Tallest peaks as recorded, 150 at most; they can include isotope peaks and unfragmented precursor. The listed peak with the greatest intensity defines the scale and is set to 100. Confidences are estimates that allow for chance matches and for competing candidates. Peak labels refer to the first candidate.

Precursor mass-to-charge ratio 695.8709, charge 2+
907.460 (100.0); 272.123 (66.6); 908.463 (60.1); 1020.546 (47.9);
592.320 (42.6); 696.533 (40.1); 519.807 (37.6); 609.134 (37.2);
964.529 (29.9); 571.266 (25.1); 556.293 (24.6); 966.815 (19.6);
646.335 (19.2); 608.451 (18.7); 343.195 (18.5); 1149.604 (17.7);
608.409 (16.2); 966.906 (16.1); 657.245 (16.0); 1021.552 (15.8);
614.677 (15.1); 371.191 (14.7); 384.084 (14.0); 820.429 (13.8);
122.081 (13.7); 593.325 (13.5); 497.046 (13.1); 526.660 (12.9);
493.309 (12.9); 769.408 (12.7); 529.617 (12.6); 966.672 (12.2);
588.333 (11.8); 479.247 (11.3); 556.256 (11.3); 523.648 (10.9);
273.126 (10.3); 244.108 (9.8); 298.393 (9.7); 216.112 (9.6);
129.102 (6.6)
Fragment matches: 592.32 y5+; 820.43 y7+; 907.46 y8+; 1020.55 y9+; 646.34 y12++; 272.12 b3+; 371.19 b4+; 129.10 a2+; 343.20 a4+; 273.13 b3+ iso1; 593.33 y5+ iso1; 908.46 y8+ iso1; 1021.55 y9+ iso1
Proposed peptide: VGDVISIDKMTGR 0.99
Mods: none
Calculated mass: 1389.7286 Da
Error: -1.0 ppm
Bond coverage: 6 of 12
Organism: Spironucleus salmonicida

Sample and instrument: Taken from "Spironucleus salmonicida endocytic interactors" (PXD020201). The specimen is from Spironucleus salmonicida. Native anti-HA co-immunoprecipitation from wild-type and HA-CHC transgenic S. salmonicida trophozoites without cross-linking; SDS-PAGE, Instant blue staining, in-gel trypsin digestion; label-free LC-MS/MS on Orbitrap Fusion Lumos; Scaffold spectral-count filtering. Sample conditions: extract: native anti-HA co-immunoprecipitation eluate. Proteolytic enzyme: trypsin. Recorded on Orbitrap Fusion Lumos.